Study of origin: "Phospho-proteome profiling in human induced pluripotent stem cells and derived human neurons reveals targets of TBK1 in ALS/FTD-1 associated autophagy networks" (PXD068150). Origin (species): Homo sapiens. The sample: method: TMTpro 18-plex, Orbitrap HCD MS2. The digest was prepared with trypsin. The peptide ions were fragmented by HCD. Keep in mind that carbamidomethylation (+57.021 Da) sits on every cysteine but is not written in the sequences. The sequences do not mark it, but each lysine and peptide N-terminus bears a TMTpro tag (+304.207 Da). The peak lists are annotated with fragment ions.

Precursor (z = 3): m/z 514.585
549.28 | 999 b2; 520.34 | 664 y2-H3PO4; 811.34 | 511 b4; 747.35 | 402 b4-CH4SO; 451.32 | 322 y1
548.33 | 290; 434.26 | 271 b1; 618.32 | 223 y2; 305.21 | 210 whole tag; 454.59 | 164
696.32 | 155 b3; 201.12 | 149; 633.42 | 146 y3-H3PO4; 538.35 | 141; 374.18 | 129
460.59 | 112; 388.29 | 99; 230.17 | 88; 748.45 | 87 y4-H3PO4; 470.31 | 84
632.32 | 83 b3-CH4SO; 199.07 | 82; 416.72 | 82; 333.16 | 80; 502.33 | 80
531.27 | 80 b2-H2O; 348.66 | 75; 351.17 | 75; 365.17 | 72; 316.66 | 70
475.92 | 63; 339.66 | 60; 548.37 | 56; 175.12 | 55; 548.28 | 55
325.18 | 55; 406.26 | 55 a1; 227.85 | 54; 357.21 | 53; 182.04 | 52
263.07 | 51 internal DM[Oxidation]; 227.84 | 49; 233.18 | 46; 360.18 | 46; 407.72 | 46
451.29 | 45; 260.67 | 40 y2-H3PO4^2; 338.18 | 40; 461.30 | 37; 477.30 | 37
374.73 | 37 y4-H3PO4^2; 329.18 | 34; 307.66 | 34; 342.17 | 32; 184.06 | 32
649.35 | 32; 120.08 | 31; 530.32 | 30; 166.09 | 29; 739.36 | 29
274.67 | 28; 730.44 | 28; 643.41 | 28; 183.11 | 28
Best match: EDM[Oxidation]DIS[Phospho]K (near certain)
Mods: oxidation on M3 and phosphorylation on S6
Chemical formula: C49[13C]14H107N10[15N]4O25PS
Matched intensity: 58%
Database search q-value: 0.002
Source protein: Nuclear autoantigenic sperm protein (NASP, P49321)
Location: 184-190